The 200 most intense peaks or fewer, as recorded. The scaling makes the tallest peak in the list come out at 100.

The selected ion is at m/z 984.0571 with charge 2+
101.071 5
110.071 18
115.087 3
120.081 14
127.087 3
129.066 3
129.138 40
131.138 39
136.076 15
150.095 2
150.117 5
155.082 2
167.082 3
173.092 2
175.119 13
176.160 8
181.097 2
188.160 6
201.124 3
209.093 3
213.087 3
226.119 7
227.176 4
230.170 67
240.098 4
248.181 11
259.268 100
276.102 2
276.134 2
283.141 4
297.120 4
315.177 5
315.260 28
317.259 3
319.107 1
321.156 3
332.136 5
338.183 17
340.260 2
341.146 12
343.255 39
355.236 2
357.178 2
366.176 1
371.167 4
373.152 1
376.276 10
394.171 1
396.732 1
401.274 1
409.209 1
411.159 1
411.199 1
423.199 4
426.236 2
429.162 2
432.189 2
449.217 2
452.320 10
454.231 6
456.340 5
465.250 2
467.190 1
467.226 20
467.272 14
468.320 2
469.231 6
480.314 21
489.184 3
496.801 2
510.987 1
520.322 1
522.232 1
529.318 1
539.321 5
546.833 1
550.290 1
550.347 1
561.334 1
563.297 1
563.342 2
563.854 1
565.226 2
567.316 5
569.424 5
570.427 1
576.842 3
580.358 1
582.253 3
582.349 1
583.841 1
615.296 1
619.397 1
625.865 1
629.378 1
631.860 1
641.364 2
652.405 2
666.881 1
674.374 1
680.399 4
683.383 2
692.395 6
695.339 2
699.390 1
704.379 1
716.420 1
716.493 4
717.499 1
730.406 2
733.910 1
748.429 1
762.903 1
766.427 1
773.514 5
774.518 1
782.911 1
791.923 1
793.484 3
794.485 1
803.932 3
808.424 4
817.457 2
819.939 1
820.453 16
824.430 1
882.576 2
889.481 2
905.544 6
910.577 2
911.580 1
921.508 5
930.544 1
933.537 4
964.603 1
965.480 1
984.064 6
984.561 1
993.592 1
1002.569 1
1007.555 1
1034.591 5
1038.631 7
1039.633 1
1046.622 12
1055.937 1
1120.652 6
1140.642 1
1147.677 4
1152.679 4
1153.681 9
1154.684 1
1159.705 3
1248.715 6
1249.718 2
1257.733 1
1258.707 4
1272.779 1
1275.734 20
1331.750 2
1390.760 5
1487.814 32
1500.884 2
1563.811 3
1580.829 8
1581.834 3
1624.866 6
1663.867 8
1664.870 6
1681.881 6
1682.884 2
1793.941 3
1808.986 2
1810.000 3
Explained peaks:
101.071: imm Q
110.071: imm H
129.138: tag reporter
131.138: tag reporter
136.076: imm Y
175.119: y1
213.087: PD internal
227.176: LL internal
230.170: cleaved tag
315.260: a1
321.156: y2-NH3
338.183: y2
340.260: LLL internal
341.146: PDQ internal
343.255: b1
355.236: QLL internal
357.178: DQL internal
449.217: y3-H2O
452.320: a2
454.231: PDQL internal
467.226: y3
468.320: QLLL internal
480.314: b2
565.226: y4-NH3
567.316: PDQLL internal
580.358: b8++
582.253: y4
680.399: PDQLLL internal
692.395: b4
695.339: y5
803.932: y13-H2O++
808.424: y6
820.453: b5
905.544: a6
921.508: y7
933.537: b6
984.064: p++
984.561: p++ isotope
1034.591: y8
1046.622: b7
1147.677: y9
1159.705: b8
1257.733: y10-H2O
1258.707: y10-NH3
1275.734: y10
1390.760: y11
1487.814: y12
1624.866: y13
Putative peptide: (tmt)-IHPDQLLLLIDEYR
Confidence in the match: 90%
Modified residues: a TMT 6/10/11-plex tag on the N-terminus
Molecular formula: C88[13C]4H148N21[15N]O25
Calculated mass: 1966.1091 Da
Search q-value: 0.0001
Protein's organism: Bacillus subtilis
Precursor neutral mass: 1966.100 Da
Residues whose order the peaks leave open: none

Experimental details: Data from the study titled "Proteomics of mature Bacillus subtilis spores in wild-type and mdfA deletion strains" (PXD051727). Taxonomy: Bacillus subtilis PY79. Sample conditions: strain: PY79; material: mature spores; extract: high pH reversed-phase peptide fraction; fraction: 5. enzyme=trypsin. Analysis was carried out on Orbitrap Fusion.